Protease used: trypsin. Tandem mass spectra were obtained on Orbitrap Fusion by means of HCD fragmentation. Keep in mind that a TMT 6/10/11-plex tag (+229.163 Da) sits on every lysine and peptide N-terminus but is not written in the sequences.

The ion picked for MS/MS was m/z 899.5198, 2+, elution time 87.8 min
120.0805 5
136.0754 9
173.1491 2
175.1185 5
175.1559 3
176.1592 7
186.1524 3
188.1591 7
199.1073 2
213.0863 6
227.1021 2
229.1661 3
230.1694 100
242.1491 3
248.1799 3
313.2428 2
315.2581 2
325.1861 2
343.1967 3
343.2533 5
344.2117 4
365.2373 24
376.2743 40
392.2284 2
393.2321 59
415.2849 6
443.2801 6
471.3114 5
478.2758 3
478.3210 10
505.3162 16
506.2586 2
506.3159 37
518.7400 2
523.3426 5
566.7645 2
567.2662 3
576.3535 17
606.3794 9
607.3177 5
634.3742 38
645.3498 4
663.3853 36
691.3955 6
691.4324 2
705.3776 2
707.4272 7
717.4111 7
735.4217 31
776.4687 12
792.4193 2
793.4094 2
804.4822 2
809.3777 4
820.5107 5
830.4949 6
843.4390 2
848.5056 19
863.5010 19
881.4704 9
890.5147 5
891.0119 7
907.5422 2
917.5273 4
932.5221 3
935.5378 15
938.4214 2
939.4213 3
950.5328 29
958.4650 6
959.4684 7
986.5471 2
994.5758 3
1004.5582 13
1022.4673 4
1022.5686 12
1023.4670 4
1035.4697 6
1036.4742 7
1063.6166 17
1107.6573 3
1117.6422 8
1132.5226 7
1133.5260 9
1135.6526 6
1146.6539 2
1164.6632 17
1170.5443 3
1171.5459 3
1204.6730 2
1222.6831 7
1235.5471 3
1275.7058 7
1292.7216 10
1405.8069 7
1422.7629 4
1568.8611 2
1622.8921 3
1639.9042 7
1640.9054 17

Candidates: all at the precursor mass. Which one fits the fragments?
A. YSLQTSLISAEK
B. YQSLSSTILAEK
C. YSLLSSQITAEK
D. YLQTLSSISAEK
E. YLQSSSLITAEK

Chosen: D (YLQTLSSISAEK). The counts of b and y ions that match are 11 for A, 7 for B, 7 for C, 21 for D and 11 for E.

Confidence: 0.99
Ion assignments: Y immonium = 136.0754, whole tag = 230.1694, int(LQ) = 242.1491, int(LQT-H2O) = 325.1861, int(LQT) = 343.1967, a1 = 365.2373, y1 = 376.2743, b1 = 393.2321, a2 = 478.3210, y2 = 505.3162, b2 = 506.3159, y3 = 576.3535, a3 = 606.3794, b3 = 634.3742, y4 = 663.3853, a4 = 707.4272, b4-H2O = 717.4111, b4 = 735.4217, y5 = 776.4687, a5 = 820.5107, b5-H2O = 830.4949, b5 = 848.5056, y6 = 863.5010, precursor-H2O²⁺ = 890.5147, precursor-NH3²⁺ = 891.0119, a6 = 907.5422, b6-H2O = 917.5273, y7-H2O = 932.5221, b6 = 935.5378, y7 = 950.5328, a7 = 994.5758, b7-H2O = 1004.5582, b7 = 1022.5686, y8 = 1063.6166, a8 = 1107.6573, b8-H2O = 1117.6422, b8 = 1135.6526, y9-H2O = 1146.6539, y9 = 1164.6632, b9-H2O = 1204.6730, b9 = 1222.6831, b10-H2O = 1275.7058, y10 = 1292.7216, y11 = 1405.8069, b11 = 1422.7629